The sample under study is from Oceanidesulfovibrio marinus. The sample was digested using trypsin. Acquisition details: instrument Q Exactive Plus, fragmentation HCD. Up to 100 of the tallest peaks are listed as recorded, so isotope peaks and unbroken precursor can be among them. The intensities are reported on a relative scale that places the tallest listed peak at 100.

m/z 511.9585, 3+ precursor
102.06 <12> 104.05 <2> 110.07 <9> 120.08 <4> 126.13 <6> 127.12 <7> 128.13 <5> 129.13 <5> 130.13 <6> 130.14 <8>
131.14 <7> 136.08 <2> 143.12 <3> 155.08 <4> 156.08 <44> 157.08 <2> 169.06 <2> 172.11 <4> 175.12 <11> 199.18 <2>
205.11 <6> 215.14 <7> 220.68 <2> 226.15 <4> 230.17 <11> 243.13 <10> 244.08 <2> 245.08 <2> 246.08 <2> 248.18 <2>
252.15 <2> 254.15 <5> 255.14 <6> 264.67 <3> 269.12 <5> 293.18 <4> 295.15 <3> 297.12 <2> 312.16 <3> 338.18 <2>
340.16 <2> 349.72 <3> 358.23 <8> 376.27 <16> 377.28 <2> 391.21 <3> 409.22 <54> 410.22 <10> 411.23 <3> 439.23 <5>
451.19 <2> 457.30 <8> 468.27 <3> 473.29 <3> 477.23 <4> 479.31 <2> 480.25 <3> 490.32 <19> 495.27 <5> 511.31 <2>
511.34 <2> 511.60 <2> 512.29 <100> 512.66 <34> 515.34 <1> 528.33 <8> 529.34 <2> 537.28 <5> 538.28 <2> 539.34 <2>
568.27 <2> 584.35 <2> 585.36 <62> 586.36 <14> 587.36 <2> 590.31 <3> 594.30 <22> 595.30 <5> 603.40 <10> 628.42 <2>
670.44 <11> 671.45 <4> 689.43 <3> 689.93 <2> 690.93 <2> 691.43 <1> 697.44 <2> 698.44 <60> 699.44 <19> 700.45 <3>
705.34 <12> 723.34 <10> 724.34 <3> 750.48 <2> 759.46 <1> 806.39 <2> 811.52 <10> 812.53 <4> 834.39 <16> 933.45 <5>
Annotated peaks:
ion	m/z
y_1 +H	156.08
y_2 +V	255.14
y_3 +G	312.16
y_4 +P	409.22
y_4(2+)	205.11
y_5 +A	480.25
y_6 +G	537.28
y_7 +G	594.30
y_8 +E	723.34
b_1 +(+229.16)-Q	358.23
b_2 +V	457.30
b_3 +A	528.33
b_4 +G	585.36
b_5 +L	698.44
b_6 +L	811.52
y_4-18	391.21
a_5	670.44
int PG	155.08
int LE-28	215.14
int LE	243.13
int PGV	254.15
imm. E	102.06
imm. H	110.07
whole tag	230.17
reporter ion	126.13
reporter ion	127.12
reporter ion	128.13
reporter ion	129.13
reporter ion	130.13
reporter ion	130.14
reporter ion	131.14
y_1 M+1	157.08
y_4 M+1	410.22
b_3 M+1	529.34
y_6 M+1	538.28
b_4 M+1	586.36
b_4 M+2	587.36
y_7 M+1	595.30
a_5 M+1	671.45
b_5 M+1	699.44
b_5 M+2	700.45
y_8 M+1	724.34
b_6 M+1	812.53
Best match: (+229.16)-QVAGLLEGGAPGVH
Est. probability: 99%
Close rivals: none
PTMs: a TMT 6/10/11-plex tag on the N-terminus; Intensity explained: 59%; Cleavages seen: 13 of 13; From protein: Methylenetetrahydrofolate reductase (metF, A0A6P1ZMM6); Species: Oceanidesulfovibrio marinus; Neutral mass: 1532.854 Da; Peptide ends: one end was not made by the enzyme